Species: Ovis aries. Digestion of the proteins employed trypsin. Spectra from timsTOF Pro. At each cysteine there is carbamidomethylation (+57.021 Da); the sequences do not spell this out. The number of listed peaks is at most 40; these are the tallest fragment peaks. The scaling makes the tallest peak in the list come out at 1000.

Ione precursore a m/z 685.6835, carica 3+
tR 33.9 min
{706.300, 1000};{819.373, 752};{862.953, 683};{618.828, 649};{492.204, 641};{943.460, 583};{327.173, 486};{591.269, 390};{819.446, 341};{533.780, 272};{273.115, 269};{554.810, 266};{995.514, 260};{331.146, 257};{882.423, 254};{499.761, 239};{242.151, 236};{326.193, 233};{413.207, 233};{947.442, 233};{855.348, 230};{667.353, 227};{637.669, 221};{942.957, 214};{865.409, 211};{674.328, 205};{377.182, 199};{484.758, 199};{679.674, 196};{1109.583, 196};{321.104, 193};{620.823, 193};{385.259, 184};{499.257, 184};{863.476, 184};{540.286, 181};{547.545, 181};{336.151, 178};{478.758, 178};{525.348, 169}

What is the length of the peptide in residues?
The peptide has 18 residues.

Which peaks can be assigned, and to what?
242.151 (int LQ), 273.115 (y2-NH3+), 331.146 (b3+), 377.182 (y3+), 492.204 (y4+), 554.810 (b10++), 591.269 (y5+), 618.828 (b11++), 679.674 (precursor-H2O+++), 706.300 (y6+), 819.373 (y7+), 819.446 (y14++), 862.953 (y15++), 865.409 (b8-NH3+), 882.423 (b8+), 942.957 (y16++), 947.442 (y8+), 995.514 (b9+)

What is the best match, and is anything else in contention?
- GLCSPRPNILQLDVDSRD: very strong

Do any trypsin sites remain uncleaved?
The missed-cleavage count is 1, with no cut after R17.

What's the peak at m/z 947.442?
m/z 947.442 is labelled y8+, which refers to the last 8 residues (QLDVDSRD), charge 1+.

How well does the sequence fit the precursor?
Computed m/z 685.6811, giving +3.5 ppm error.

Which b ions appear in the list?
b3, b8, b9, b10 and b11.